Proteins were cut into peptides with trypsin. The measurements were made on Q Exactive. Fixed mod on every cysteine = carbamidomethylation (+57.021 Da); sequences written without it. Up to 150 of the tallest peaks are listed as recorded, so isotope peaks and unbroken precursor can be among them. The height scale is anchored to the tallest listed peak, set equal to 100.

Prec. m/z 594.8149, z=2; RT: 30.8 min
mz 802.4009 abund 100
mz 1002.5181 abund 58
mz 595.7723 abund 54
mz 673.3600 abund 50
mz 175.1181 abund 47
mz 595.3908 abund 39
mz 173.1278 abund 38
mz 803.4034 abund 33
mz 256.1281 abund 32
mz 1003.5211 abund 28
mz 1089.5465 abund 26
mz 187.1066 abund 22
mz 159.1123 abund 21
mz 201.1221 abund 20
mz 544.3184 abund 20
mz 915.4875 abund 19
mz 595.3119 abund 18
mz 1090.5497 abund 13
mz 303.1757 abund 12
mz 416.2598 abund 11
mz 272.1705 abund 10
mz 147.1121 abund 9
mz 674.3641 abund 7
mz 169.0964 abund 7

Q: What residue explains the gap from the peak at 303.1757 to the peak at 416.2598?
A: gap=113.0841; residue=leucine or isoleucine (L/I); residue mass=113.0841

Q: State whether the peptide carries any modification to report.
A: No, nothing to report.

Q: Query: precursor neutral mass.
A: Computed: 1187.615 Da. Method: (m/z − 1.00728) × 2.

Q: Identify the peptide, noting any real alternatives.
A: VSSIEEQLQR
Reliability: 99%

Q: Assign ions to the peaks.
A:
159.1123: a2
169.0964: b2-H2O
173.1278: internal SI-CO
175.1181: y1
187.1066: b2
201.1221: internal SI
256.1281: b3-H2O
303.1757: y2
416.2598: y3
544.3184: y4
673.3600: y5
674.3641: y5 iso1
802.4009: y6
803.4034: y6 iso1
915.4875: y7
1002.5181: y8
1003.5211: y8 iso1
1089.5465: y9
1090.5497: y9 iso1

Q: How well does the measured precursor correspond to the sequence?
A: Calculation gives m/z 594.8146, hence an error of +0.5 ppm.